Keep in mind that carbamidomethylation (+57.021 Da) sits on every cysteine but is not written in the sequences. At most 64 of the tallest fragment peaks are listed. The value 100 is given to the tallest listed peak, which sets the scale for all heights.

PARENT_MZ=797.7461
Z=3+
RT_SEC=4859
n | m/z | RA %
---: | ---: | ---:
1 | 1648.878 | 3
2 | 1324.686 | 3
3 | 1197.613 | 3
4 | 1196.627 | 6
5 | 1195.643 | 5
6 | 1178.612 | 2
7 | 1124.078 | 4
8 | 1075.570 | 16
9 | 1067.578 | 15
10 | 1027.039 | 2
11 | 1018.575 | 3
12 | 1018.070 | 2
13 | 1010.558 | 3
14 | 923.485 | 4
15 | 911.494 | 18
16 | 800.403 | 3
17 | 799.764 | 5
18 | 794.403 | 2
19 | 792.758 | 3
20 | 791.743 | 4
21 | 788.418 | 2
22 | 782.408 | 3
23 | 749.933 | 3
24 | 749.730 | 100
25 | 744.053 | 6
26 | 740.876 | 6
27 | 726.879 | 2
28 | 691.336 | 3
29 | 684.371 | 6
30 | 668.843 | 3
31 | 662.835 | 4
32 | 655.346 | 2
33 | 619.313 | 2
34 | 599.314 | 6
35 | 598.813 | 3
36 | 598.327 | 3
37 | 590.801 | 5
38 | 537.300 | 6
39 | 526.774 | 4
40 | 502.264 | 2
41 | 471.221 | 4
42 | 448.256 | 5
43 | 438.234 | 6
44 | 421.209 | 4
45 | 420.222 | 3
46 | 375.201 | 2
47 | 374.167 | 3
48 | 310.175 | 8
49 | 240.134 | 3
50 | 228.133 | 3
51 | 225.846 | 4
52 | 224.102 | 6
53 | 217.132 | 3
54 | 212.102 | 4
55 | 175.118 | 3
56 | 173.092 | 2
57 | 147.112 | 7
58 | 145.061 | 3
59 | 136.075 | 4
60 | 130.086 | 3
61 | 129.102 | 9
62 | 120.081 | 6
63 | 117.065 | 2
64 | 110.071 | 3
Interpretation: GSPPFEKPNIEQGVLNFVQYK
Confidence: 99%
Modified residues: none
Formula: C111H167N27O32
Bonds covered: 14 of 20
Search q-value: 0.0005
Protein: Histone acetyltransferase KAT2A (KAT2A, Q92830)
Taxon: Homo sapiens
Neutral mass: 2390.216 Da
Cleavage: one end was not made by the enzyme
Order not shown by the fragments: G1-S2, F5-K7, P8-I10, L15-N16
Peak assignments: 117.065 a2; 120.081 imm F; 129.102 y1-H2O; 130.086 y1-NH3; 136.075 imm Y; 145.061 b2; 147.112 y1; 212.102 internal PN; 224.102 b3-H2O; 228.133 internal NI; 310.175 y2; 375.201 internal LNF; 420.222 y3-H2O; 421.209 y3-NH3; 438.234 y3; 471.221 internal PPFE; 502.264 internal PFEK; 537.300 y4; 598.327 y10++; 599.314 internal PPFEK; 662.835 b12++; 684.371 y5; 691.336 b13++; 740.876 b14++; 749.730 y19+++; 788.418 b15-H2O++; 791.743 precursor-H2O+++; 911.494 y7; 1010.558 y8; 1027.039 y17++; 1067.578 y9; 1075.570 y18++; 1124.078 y19++; 1178.612 y10-NH3; 1195.643 y10; 1324.686 y11; 1648.878 y14

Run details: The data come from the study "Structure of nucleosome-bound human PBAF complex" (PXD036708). Taxonomy: Homo sapiens. Recorded for this sample: strain: Expi293F; material: purified recombinant PBAF complex bound to acetylated nucleosome; treatment: DSS cross-linking with ADP-BeF3. The digest was prepared with trypsin. The instrument in this experiment was Q Exactive; ions were fragmented by HCD.